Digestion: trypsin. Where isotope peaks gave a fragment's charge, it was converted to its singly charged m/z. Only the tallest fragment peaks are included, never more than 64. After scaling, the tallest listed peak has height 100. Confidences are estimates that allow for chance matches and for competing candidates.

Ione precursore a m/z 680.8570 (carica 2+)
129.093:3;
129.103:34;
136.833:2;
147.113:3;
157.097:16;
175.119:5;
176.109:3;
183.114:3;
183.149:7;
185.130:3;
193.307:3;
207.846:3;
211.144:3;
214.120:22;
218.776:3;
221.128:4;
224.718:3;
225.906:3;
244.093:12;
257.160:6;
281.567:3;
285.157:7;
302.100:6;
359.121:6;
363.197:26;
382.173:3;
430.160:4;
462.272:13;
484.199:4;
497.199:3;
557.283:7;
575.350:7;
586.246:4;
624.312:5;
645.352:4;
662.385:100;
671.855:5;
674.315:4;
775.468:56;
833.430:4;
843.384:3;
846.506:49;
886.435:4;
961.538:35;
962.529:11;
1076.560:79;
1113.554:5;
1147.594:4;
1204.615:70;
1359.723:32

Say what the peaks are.
a2+ = 129.103; b2+ = 157.097; y1+ = 175.119; int. AI = 185.130; b3+ = 214.120; int. GAD = 244.093; a4+ = 257.160; b4+ = 285.157; int. ADD = 302.100; int. GADD = 359.121; y3+ = 363.197; b5-H2O+ = 382.173; y4+ = 462.272; b6-H2O+ = 497.199; y5+ = 575.350; b7+ = 586.246; y6-NH3+ = 645.352; y6+ = 662.385; precursor-H2O++ = 671.855; y7+ = 775.468; y8+ = 846.506; y9+ = 961.538; y10+ = 1076.560; y11+ = 1147.594; y12+ = 1204.615

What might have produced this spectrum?
GVGADDAISLVSTR (prob. 99%)

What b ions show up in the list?
b2, b3, b4 and b7.

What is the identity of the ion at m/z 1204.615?
m/z 1204.615 is y12+: the last 12 residues (GADDAISLVSTR), charge 1+.

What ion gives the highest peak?
The identity of the m/z 662.385 peak is y6+: the last 6 residues (SLVSTR), charge 1+.

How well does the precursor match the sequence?
m/z (calc) = 680.8570; error = 0.0 ppm.